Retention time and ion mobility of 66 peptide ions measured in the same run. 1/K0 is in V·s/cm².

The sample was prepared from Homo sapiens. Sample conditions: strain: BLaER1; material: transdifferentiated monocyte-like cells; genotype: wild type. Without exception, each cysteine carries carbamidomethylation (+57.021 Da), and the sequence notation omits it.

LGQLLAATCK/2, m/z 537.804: 32.3 min, 1/K0 0.865
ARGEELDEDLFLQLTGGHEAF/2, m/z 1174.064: 86.3 min, 1/K0 1.263
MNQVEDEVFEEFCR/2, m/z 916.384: 76.9 min, 1/K0 1.073
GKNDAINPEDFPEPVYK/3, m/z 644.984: 54.9 min, 1/K0 0.872
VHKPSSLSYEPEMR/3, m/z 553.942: 20.2 min, 1/K0 0.838
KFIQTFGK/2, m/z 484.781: 18.8 min, 1/K0 0.844
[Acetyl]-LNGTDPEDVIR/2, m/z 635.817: 51.4 min, 1/K0 0.910
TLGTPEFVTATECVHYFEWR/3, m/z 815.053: 81.4 min, 1/K0 0.966
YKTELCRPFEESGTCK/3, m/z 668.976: 24.4 min, 1/K0 0.866
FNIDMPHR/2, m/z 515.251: 35.1 min, 1/K0 0.852
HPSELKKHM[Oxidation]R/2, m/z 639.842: 4.2 min, 1/K0 0.959
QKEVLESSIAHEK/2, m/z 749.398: 54.4 min, 1/K0 1.023
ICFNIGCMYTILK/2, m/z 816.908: 86.6 min, 1/K0 1.075
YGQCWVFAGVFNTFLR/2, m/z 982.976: 93.8 min, 1/K0 1.156
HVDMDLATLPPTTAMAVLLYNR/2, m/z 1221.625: 88.8 min, 1/K0 1.328
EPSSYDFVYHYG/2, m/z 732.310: 59.7 min, 1/K0 0.976
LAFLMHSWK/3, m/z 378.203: 56.7 min, 1/K0 0.753
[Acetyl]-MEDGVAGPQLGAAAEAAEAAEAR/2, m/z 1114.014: 80.9 min, 1/K0 1.242
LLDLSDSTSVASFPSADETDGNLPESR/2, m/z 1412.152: 77.1 min, 1/K0 1.370
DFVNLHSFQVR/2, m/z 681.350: 63.0 min, 1/K0 1.008
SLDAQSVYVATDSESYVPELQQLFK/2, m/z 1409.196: 89.8 min, 1/K0 1.422
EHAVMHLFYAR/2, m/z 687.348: 34.7 min, 1/K0 0.992
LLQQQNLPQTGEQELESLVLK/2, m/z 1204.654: 84.9 min, 1/K0 1.310
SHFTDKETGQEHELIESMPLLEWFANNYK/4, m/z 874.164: 89.1 min, 1/K0 0.918
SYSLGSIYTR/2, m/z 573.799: 46.0 min, 1/K0 0.902
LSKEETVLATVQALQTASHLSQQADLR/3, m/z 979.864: 82.7 min, 1/K0 1.051
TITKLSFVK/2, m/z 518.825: 26.2 min, 1/K0 0.883
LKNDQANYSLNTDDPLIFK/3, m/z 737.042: 65.1 min, 1/K0 0.906
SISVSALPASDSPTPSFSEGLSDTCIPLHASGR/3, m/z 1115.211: 76.9 min, 1/K0 1.078
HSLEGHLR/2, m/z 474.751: 16.4 min, 1/K0 0.816
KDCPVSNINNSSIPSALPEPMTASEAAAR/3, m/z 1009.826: 64.6 min, 1/K0 1.023
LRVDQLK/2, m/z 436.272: 14.1 min, 1/K0 0.808
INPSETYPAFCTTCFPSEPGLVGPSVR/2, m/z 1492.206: 80.3 min, 1/K0 1.443
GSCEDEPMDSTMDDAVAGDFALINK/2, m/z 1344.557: 81.8 min, 1/K0 1.357
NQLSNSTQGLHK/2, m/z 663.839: 8.9 min, 1/K0 0.974
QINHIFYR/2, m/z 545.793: 22.6 min, 1/K0 0.896
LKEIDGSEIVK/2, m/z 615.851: 26.3 min, 1/K0 0.946
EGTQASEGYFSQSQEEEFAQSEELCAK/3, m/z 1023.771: 66.3 min, 1/K0 1.054
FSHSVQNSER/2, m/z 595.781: 6.2 min, 1/K0 0.903
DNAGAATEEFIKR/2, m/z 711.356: 30.4 min, 1/K0 1.013
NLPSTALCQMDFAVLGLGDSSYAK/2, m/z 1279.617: 88.8 min, 1/K0 1.308
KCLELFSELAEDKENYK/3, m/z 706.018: 58.6 min, 1/K0 0.946
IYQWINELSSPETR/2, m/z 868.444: 71.8 min, 1/K0 1.113
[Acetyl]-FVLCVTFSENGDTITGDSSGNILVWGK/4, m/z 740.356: 90.7 min, 1/K0 0.879
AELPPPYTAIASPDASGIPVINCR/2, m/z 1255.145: 80.0 min, 1/K0 1.331
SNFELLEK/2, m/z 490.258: 41.6 min, 1/K0 0.823
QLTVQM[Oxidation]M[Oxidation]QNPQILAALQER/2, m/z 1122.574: 69.6 min, 1/K0 1.246
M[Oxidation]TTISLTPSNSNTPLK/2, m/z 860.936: 44.1 min, 1/K0 1.071
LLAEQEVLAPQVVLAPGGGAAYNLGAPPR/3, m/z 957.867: 84.5 min, 1/K0 1.213
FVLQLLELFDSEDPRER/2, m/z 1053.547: 91.6 min, 1/K0 1.267
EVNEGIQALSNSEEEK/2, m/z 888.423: 37.2 min, 1/K0 1.065
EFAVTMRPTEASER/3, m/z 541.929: 33.4 min, 1/K0 0.805
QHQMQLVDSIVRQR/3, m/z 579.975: 18.9 min, 1/K0 0.866
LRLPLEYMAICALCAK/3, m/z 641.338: 85.1 min, 1/K0 0.857
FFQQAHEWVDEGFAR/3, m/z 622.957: 65.1 min, 1/K0 0.860
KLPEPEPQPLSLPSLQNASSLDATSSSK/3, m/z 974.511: 72.4 min, 1/K0 1.013
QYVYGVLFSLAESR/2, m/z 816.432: 85.6 min, 1/K0 1.102
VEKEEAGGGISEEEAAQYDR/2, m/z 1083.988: 26.2 min, 1/K0 1.180
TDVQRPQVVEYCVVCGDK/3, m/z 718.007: 43.4 min, 1/K0 0.890
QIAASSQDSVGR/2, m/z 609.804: 9.4 min, 1/K0 0.903
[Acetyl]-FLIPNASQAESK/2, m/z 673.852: 75.0 min, 1/K0 0.955
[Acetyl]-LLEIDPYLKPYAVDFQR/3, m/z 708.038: 87.8 min, 1/K0 0.880
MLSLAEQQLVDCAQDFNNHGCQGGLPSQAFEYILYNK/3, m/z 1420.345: 89.2 min, 1/K0 1.132
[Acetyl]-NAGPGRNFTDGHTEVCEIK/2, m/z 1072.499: 25.1 min, 1/K0 1.194
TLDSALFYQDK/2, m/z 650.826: 53.9 min, 1/K0 0.932
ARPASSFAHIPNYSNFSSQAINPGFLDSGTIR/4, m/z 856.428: 76.5 min, 1/K0 0.910